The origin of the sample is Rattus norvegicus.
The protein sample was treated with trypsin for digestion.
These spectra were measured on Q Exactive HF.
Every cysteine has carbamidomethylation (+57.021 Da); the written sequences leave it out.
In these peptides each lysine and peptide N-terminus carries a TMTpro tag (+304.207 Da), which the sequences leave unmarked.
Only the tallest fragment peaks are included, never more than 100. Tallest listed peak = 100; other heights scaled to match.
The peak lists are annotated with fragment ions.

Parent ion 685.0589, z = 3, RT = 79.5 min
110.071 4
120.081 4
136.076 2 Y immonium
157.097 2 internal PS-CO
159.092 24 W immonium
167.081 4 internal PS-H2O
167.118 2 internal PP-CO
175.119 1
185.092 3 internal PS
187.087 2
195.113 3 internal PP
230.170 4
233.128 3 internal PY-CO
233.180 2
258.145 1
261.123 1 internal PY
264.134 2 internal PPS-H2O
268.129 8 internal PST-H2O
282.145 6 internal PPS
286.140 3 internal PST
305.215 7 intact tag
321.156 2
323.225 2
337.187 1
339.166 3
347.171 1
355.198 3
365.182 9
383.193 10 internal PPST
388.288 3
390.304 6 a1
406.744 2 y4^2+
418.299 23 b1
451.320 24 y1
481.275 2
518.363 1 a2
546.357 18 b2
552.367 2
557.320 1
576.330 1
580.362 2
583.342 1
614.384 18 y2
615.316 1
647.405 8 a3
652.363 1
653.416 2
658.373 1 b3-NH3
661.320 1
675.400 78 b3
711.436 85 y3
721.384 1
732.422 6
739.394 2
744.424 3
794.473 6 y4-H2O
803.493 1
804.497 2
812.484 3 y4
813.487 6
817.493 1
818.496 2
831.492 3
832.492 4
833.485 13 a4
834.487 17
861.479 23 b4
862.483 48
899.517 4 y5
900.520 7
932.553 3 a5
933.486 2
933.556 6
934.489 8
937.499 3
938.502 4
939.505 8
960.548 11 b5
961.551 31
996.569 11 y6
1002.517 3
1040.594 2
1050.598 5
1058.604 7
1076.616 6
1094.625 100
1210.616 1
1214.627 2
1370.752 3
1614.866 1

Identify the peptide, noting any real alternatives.
IQEWVPPSTPYK [99%]

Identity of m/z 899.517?
The peak at m/z 899.517 is y5: the last 5 residues (STPYK), charge 1+.

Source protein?
NADH dehydrogenase [ubiquinone] 1 alpha subcomplex subunit 12 (Ndufa12, F1LXA0), residues 138 to 149 (not unique: other genes encoding it, 1).

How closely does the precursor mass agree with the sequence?
The theoretical value, m/z 685.0586, yields a relative error of +0.4 ppm.